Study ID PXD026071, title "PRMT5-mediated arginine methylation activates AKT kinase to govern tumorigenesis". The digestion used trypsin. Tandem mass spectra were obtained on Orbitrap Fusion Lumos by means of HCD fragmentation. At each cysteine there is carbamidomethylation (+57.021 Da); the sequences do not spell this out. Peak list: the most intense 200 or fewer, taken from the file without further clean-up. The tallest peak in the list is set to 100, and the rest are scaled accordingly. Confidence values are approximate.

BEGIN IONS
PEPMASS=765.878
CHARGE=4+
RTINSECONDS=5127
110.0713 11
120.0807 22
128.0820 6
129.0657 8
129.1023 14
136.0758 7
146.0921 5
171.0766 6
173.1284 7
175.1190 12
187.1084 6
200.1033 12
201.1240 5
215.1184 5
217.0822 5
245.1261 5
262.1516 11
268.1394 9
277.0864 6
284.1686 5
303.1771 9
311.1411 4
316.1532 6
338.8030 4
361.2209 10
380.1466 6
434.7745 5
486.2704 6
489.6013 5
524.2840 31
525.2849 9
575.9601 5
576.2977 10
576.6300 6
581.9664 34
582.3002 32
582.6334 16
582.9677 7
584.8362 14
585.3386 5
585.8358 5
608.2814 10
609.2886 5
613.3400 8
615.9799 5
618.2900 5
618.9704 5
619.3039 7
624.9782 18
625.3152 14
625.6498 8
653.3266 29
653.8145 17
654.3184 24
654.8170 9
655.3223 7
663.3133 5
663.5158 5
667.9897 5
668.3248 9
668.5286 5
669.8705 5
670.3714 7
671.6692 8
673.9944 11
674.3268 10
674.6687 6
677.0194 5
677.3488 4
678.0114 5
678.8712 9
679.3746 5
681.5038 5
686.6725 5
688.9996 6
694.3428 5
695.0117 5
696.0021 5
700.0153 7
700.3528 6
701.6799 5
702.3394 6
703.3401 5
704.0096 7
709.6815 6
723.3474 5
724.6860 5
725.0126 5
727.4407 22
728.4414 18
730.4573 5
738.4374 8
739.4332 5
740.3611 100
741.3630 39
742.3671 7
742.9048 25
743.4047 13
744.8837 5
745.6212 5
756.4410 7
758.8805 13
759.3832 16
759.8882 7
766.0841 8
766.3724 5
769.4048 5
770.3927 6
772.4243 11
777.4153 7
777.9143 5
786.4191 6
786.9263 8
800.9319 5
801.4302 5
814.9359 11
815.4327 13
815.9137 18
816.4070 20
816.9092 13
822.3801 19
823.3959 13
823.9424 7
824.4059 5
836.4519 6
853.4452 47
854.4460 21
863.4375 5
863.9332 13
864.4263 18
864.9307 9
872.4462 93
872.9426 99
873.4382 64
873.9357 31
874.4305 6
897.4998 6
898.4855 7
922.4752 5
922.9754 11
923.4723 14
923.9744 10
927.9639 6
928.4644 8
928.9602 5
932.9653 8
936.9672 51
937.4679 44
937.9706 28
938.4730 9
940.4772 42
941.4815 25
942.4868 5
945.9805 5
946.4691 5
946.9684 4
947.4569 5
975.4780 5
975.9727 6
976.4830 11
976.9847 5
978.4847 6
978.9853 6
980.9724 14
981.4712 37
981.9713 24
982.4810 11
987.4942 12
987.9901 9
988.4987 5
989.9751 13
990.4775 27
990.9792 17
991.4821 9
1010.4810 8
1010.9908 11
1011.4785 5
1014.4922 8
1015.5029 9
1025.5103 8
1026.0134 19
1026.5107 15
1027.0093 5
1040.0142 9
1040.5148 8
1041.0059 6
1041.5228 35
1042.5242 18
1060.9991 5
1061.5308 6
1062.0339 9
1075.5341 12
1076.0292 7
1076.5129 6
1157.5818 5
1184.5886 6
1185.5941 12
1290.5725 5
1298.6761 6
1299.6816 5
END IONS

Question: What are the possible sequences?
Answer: RLSELLRYHTSQSGDEM[Oxidation]TSLSEYVSR (prob. 0.99)

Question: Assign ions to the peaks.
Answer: 740.3611 is y6; 872.9426 is b15^2 iso1; 872.4462 is b15^2; 873.4382 is b15^2 iso2; 936.9672 is b16^2; 853.4452 is y7; 937.4679 is b16^2 iso1; 940.4772 is y8; 741.3630 is y6 iso1; 1041.5228 is y9; 581.9664 is b15^3; 582.3002 is b15^3 iso1; 524.2840 is y4; 873.9357 is b15^2 iso3; 653.3266 is y5; 937.9706 is b16^2 iso2; 941.4815 is y8 iso1; 742.9048 is b12^2; 854.4460 is y7 iso1; 1042.5242 is y9 iso1; 624.9782 is b16^3; 582.6334 is b15^3 iso2; 584.8362 is b9^2; 625.3152 is b16^3 iso1; 743.4047 is b12^2 iso1; 815.4327 is b14^2 iso1; 863.9332 is b15-17^2; 175.1190 is y1; 1010.9908 is b17^2 iso1; 814.9359 is b14^2; 673.9944 is b17^3; 262.1516 is y2; 110.0713 is immonium H; 361.2209 is y3; 674.3268 is b17^3 iso1; 938.4730 is b16^2 iso3; 678.8712 is b11^2; 525.2849 is y4 iso1; 1010.4810 is b17^2; 928.4644 is b16-17^2; 625.6498 is b16^3 iso2; 786.9263 is b13^2 iso1; 742.3671 is y6 iso2; 582.9677 is b15^3 iso3; 777.4153 is b13-18^2; 173.1284 is LS-28 internal; 670.3714 is b11-18^2 iso1; 136.0758 is immonium Y; 786.4191 is b13^2; 277.0864 is EM[Oxidation] internal; 187.1084 is VS internal; 927.9639 is b16-18^2; 486.2704 is b4; 380.1466 is SEY internal; 245.1261 is y2-17; 669.8705 is b11-18^2; 928.9602 is b16-17^2 iso1; 217.0822 is SE internal; 585.3386 is b9^2 iso1; 201.1240 is LS internal; 922.4752 is y8-18; 777.9143 is b13-18^2 iso1; 942.4868 is y8 iso2; 863.4375 is b15-18^2; 1060.9991 is b18^2; 585.8358 is b9^2 iso2; 434.7745 is b7^2; 679.3746 is b11^2 iso1

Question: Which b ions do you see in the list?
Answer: b4, b7, b9, b11, b12, b13, b14, b15, b16, b17 and b18.